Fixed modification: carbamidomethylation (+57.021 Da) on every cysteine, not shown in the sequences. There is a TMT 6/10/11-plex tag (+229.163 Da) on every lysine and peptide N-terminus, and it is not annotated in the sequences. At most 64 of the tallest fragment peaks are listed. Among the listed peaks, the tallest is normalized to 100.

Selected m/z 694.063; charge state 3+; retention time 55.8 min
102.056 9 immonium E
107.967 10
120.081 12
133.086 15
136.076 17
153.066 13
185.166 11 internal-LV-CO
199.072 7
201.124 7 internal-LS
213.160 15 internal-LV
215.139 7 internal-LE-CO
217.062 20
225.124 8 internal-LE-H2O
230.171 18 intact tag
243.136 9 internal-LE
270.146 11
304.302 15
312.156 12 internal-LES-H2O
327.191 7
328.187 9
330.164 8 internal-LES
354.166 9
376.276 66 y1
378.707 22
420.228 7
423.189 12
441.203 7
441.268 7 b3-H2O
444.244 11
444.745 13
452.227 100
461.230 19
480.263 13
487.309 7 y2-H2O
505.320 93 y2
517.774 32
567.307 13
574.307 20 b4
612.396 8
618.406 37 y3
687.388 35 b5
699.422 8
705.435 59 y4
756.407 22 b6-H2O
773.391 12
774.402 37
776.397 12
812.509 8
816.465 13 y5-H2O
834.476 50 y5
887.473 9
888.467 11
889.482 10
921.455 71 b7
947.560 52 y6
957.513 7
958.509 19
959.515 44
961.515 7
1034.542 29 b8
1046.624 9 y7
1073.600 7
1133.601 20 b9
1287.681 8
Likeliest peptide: SAADLSM[+15.9949]LVLESLEK
Confidence in the match: confident
PTMs: oxidation on M7; Molecular formula: C85[13C]8H160N18[15N]2O30S; Calculated mass: 2079.1539 Da; Cleavages seen: 10 of 14; Order taken from the database: S1-D4, S6-M7

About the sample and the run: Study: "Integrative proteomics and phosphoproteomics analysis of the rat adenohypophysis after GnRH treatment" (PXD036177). The sample was prepared from Rattus norvegicus. Enzyme used for proteolysis: trypsin. The measurements used Q Exactive HF as the mass spectrometer and HCD for fragmentation.